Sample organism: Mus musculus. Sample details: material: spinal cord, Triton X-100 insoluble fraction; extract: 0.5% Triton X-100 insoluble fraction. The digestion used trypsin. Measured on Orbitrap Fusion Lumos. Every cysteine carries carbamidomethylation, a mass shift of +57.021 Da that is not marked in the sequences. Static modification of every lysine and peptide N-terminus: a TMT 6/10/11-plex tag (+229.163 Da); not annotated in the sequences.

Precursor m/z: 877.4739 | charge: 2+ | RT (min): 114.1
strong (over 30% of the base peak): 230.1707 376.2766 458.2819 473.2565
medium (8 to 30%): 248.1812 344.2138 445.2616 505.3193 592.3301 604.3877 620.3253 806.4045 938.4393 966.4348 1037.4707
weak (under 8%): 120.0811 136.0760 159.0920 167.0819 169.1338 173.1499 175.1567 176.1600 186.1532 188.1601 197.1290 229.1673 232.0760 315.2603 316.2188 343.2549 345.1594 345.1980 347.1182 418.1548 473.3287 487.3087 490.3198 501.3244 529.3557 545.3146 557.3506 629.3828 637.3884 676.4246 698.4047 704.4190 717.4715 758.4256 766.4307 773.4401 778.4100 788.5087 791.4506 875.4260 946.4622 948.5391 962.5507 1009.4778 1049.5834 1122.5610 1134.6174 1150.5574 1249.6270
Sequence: NEFWCALVEK, probability 99%
Modified residues: only the fixed ones
Molecular formula: C75[13C]8H126N16[15N]2O21S
Calculated monoisotopic mass: 1752.9275 Da
Backbone bonds with an ion: 9 of 9
Protein match: Calpain-5 (Capn5, O08688)
Protein positions: 156-165
Stretches of unproven order: none
Assignments: 120.0811: F immonium | 159.0920: W immonium | 230.1707: intact tag | 232.0760: CA internal | 316.2188: a1 | 344.2138: b1 | 345.1594: CAL internal | 347.1182: WC internal | 376.2766: y1 | 418.1548: WCA internal | 445.2616: a2 | 473.2565: b2 | 487.3087: y2-H2O | 505.3193: y2 | 592.3301: a3 | 604.3877: y3 | 620.3253: b3 | 717.4715: y4 | 778.4100: a4 | 788.5087: y5 | 806.4045: b4 | 938.4393: a5 | 948.5391: y6 | 966.4348: b5 | 1009.4778: a6 | 1037.4707: b6 | 1122.5610: a7 | 1134.6174: y7 | 1150.5574: b7 | 1249.6270: b8